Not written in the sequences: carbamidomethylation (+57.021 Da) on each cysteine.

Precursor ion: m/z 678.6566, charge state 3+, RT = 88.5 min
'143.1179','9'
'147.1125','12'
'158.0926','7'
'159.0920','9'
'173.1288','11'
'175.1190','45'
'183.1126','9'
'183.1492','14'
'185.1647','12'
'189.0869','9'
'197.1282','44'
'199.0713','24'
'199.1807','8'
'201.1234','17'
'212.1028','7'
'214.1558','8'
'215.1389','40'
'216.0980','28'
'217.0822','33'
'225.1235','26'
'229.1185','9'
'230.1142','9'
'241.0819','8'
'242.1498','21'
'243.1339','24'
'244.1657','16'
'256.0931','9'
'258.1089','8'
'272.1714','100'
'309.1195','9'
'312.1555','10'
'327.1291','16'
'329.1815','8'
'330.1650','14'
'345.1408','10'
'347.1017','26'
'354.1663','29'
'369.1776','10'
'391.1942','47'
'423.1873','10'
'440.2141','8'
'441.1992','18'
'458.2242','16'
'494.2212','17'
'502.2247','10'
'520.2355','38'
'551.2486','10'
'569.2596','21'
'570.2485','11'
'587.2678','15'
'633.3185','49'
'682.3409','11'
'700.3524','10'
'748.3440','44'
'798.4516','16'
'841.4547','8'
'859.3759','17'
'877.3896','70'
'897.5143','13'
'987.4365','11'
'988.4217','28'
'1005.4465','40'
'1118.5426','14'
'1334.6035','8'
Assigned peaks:
175.1190: y1 +R
391.1942: y3 +SE
520.2355: y4 +E
633.3185: y5 +L
748.3440: y6 +D
877.3896: y7 +E
1005.4465: y8 +Q
1118.5426: y9 +L
1334.6035: y11 +SE
243.1339: b2 +EL
587.2678: b5 +ESQ
700.3524: b6 +I
158.0926: y1-NH3
502.2247: y4-H2O
859.3759: y7-H2O
987.4365: y8-H2O
988.4217: y8-NH3
494.2212: y8-H2O++
225.1235: b2-H2O
354.1663: b3-H2O
441.1992: b4-H2O
569.2596: b5-H2O
682.3409: b6-H2O
215.1389: a2
173.1288: int IS-CO
183.1126: int IS-H2O
189.0869: int ES-CO
199.0713: int ES-H2O
201.1234: int IS
214.1558: int QI-CO
216.0980: int SQ
217.0822: int ES
229.1185: int DL
230.1142: int QE-CO
242.1498: int QI
258.1089: int QE
312.1555: int LES-H2O
327.1291: int ESQ-H2O
329.1815: int SQI
330.1650: int LES
345.1408: int ESQ
458.2242: int LESQ
Sequences that fit:
1. ELESQISELQEDLESER: confident, 99%
Calculated mass: 2032.9437 Da
Intensity explained: 71%
Protein match: Myosin-9 (MYH9, P35579)

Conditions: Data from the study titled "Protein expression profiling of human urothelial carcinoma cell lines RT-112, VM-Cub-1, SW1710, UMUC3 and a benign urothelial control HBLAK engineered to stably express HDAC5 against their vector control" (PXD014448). The sample was prepared from Homo sapiens. The protein sample was treated with trypsin for digestion. Setup: Q Exactive, HCD.